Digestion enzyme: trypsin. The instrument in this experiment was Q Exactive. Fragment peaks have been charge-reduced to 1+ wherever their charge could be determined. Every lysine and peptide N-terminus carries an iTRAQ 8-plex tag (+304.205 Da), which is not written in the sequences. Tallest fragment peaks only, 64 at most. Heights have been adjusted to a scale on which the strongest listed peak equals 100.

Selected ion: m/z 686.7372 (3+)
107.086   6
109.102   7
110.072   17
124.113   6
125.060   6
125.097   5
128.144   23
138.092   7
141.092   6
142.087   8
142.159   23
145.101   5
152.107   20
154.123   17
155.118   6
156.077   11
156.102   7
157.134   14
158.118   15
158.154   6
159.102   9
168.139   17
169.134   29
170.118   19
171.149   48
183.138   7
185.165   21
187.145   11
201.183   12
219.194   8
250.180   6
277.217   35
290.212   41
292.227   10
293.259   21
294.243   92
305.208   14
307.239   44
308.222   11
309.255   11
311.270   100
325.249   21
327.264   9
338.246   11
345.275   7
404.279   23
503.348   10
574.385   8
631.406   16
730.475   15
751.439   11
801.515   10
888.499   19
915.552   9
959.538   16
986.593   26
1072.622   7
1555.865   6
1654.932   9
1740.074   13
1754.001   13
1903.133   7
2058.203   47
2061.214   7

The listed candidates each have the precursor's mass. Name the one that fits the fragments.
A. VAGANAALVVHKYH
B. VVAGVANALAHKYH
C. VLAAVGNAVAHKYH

B, that is, VVAGVANALAHKYH. Matching the b and y ions to the spectrum gives 7 for A, 17 for B and 8 for C.

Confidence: 0.99
Peak labels:
mz,ion
110.072,immonium H
156.077,y1+
404.279,b1+
503.348,b2+
574.385,b3+
631.406,b4+
730.475,b5+
751.439,y3+
801.515,b6+
888.499,y4+
915.552,b7+
959.538,y5+
986.593,b8+
1072.622,y6+
1555.865,y12+
1654.932,y13+
1740.074,b12+
1903.133,b13+
2058.203,precursor+